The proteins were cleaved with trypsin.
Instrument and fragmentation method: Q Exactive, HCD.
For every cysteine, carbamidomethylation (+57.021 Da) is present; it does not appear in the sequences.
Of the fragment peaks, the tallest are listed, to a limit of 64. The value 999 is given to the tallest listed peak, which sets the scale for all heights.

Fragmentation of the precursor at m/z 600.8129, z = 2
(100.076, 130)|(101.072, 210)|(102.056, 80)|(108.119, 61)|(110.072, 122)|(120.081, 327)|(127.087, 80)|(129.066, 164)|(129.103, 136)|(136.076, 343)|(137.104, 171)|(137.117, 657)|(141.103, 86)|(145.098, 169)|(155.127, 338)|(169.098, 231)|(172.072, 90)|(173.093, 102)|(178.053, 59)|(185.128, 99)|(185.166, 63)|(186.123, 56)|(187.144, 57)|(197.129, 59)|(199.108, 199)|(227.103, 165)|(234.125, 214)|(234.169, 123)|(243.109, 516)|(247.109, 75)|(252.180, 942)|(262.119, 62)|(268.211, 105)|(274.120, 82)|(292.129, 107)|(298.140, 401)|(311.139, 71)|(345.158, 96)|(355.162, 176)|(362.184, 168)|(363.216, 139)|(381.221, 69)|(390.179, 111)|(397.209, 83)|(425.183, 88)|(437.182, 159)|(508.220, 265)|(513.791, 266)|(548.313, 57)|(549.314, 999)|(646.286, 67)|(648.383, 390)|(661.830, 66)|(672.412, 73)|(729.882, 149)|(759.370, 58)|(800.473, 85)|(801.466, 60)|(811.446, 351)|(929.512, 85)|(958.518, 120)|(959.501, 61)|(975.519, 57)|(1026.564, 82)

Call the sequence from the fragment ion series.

Since the precursor at m/z 600.8129 has charge 2+, its neutral mass is 1199.611 Da.

Starting from water plus a proton (19.018), the y series reads from the C-terminus:
y1 155.127: +136.109 = K(+8.01)
y2 252.180: +97.053 = P
y3 381.221: +129.041 = E
y5 549.314: +168.093 = a gap that could be A + P
y6 648.383: +99.069 = V
y7 811.446: +163.063 = Y
y8 958.518: +147.072 = F
What is left from the last y ion to MH+: 242.10 = a gap that could be N + Q

Start at 1.007 (a proton) and follow the b series from the N-terminus:
b 129.066: +128.059 = a gap that could be Q, or A + G
b 243.109: +114.043 = N
b 390.179: +147.070 = F

These steps get as far as <gap 128.059>NFYV<gap 168.093>EPK[Label:13C(6)15N(2)], leaving the gaps open.

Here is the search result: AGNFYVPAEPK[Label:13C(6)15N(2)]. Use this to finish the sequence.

Gap 128.059 -> AG (128.059)
Gap 168.093 -> PA (168.090)
Its calculated mass is 1199.607 Da, and the precursor gives 1199.611.

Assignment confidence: 99%
Ion assignments:
a2 101.07
E immonium 102.06
F immonium 120.08
b2 129.07
Y immonium 136.08
y1-H2O 137.12
internal PA-CO 141.10
y1 155.13
internal PA 169.10
internal GN 172.07
internal VP 197.13
internal EP-CO 199.11
internal EP 227.10
internal NF-CO 234.13
y2-H2O 234.17
b3 243.11
y2 252.18
internal NF 262.12
internal PAE 298.14
internal FY 311.14
a4 362.18
y3-H2O 363.22
y3 381.22
b4 390.18
internal VPAE 397.21
internal NFY 425.18
y5 549.31
y6 648.38
y7 811.45
y8 958.52